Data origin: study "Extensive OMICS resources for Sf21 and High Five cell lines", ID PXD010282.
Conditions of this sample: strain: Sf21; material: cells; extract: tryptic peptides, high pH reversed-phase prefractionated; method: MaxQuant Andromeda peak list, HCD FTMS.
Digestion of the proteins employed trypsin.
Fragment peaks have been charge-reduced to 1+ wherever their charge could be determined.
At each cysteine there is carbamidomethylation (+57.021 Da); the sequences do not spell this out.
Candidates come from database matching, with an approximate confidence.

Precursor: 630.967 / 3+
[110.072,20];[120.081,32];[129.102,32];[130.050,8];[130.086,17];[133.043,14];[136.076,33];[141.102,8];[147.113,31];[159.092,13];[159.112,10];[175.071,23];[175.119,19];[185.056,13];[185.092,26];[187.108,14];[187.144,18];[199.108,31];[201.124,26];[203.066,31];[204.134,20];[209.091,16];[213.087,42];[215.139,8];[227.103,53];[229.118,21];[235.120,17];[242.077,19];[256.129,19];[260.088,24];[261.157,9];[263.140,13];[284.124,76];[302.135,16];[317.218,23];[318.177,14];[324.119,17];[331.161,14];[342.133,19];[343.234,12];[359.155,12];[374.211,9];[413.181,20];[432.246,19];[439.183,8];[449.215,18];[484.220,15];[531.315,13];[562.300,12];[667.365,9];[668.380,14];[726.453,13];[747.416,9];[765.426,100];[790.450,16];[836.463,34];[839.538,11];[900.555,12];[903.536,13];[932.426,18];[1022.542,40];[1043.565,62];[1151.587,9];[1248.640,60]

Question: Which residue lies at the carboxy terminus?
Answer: That is lysine (K).

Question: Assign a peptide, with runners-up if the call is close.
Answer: DSVEPDPEWAPHVDLGK
Confidence: 99%
Could also be: nothing close

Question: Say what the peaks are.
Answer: 765.43 -> y7, 284.12 -> b3-H2O, 1248.64 -> y11, 227.10 -> internal EP, 213.09 -> internal PD, 1022.54 -> y9, 836.46 -> y8, 129.10 -> y1-H2O, 147.11 -> y1, 199.11 -> internal EP-CO, 203.07 -> b2, 201.12 -> internal VE-CO, 185.09 -> internal PD-CO, 317.22 -> y3, 175.07 -> a2, 229.12 -> internal VE, 110.07 -> immonium H, 413.18 -> internal PEW, 204.13 -> y2, 432.25 -> y4, 449.22 -> internal PHVD, 130.09 -> y1-NH3, 235.12 -> internal PH, 209.09 -> internal EP-H2O, 302.14 -> b3, 484.22 -> internal PEWA, 187.11 -> y2-NH3, 531.32 -> y5, 185.06 -> b2-H2O, 159.09 -> immonium W, 562.30 -> internal PHVDL, 159.11 -> y3²⁺, 374.21 -> y7-H2O²⁺, 747.42 -> y7-H2O, 1151.59 -> y10, 439.18 -> internal EPDP